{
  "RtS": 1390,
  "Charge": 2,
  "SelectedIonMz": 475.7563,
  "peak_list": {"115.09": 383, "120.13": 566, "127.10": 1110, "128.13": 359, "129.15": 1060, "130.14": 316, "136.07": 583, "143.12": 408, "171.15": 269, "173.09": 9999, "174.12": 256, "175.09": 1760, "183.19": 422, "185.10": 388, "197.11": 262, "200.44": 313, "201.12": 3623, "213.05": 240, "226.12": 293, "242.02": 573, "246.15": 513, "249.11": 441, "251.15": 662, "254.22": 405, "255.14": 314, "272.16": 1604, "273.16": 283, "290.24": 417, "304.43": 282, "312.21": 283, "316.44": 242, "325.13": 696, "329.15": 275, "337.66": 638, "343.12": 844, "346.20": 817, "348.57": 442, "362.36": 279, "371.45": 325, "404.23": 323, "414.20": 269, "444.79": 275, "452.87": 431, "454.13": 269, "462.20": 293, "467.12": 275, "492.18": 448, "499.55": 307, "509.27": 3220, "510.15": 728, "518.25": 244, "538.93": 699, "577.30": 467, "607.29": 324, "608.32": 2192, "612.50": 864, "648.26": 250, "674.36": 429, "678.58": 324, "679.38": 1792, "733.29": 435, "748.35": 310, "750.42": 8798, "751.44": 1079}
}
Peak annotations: y1+ (175.09) | y3+ (346.20) | y4+ (509.27) | y5+ (608.32) | y6+ (679.38) | y7+ (750.42) | b2+ (201.12) | b3+ (272.16) | b4+ (343.12) | y3-NH3+ (329.15) | y4-NH3+ (492.18) | b2-H2O+ (183.19) | b3-H2O+ (254.22) | b4-H2O+ (325.13) | a2+ (173.09) | imm Y (136.07) | y4+ 13C (510.15) | y7+ 13C (751.44)
Best match: TVAAVYGNR
Chance of being right: 99%
Formula: C41H67N13O13
Monoisotopic mass: 949.4981 Da
Error: -0.1 ppm
Explained intensity: 68%
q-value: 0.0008
From protein: Endolytic murein transglycosylase (mltG, A0A7Y7QS83)
Residues: 207-215

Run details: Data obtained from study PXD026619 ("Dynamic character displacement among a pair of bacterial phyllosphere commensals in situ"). The study's record names Rhizobium sp. Leaf68 and Sphingomonas sp. Leaf257. Two leaf commensal bacteria, Sphingomonas Leaf257 and Rhizobium Leaf68, were recovered from Arabidopsis phyllosphere after mono- or co-colonization and their proteomes compared. Growth on agar served as a reference to in planta conditions. The aim was to test whether co-occurrence shifts proteome allocation. The digestion used trypsin. The mass spectrometer used was Orbitrap Fusion, with HCD as the fragmentation method. Fragment masses are of low resolution, good to about 0.5 m/z.